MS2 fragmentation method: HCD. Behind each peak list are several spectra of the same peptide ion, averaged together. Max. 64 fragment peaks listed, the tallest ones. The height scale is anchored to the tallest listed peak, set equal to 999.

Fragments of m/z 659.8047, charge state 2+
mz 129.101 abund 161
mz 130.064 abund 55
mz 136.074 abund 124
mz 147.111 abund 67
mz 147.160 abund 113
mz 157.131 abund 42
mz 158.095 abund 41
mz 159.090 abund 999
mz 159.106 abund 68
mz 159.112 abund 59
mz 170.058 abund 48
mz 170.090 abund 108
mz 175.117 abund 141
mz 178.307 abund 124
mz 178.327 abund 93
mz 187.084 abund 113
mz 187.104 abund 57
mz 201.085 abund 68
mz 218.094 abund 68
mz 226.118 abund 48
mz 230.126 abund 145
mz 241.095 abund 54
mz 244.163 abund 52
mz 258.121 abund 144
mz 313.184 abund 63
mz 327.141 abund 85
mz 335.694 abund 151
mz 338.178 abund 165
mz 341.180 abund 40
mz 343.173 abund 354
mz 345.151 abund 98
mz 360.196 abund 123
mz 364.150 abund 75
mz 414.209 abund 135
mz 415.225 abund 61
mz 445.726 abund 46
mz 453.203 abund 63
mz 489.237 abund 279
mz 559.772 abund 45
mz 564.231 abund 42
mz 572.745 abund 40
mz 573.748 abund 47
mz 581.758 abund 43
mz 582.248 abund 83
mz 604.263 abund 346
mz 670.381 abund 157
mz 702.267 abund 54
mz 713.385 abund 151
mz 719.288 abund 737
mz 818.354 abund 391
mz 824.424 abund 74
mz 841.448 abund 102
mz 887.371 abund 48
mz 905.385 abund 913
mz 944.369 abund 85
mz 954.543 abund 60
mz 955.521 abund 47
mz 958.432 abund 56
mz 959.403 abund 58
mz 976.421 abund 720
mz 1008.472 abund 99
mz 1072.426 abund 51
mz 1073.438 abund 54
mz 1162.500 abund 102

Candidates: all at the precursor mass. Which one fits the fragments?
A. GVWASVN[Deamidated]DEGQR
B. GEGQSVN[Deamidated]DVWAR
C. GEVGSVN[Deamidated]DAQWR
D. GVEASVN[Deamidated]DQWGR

Answer A: GVWASVN[Deamidated]DEGQR. Matched b and y ions stand at 13 for A, 3 for B, 4 for C and 3 for D.

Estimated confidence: very high, 99%
Matched peaks: a2 (129.101), imm W (159.090), SV-CO internal (159.112), y1 (175.117), SV internal (187.104), WA-CO internal (230.126), WA internal (258.121), WAS-H2O internal (327.141), b3 (343.173), WAS internal (345.151), y3 (360.196), b4 (414.209), y4 (489.237), y10-H2O²⁺ (572.745), y10²⁺ (581.758), y5 (604.263), y6-NH3 (702.267), y6 (719.288), y7 (818.354), y8-H2O (887.371), y8 (905.385), b9 (959.403), y9 (976.421), y10 (1162.500)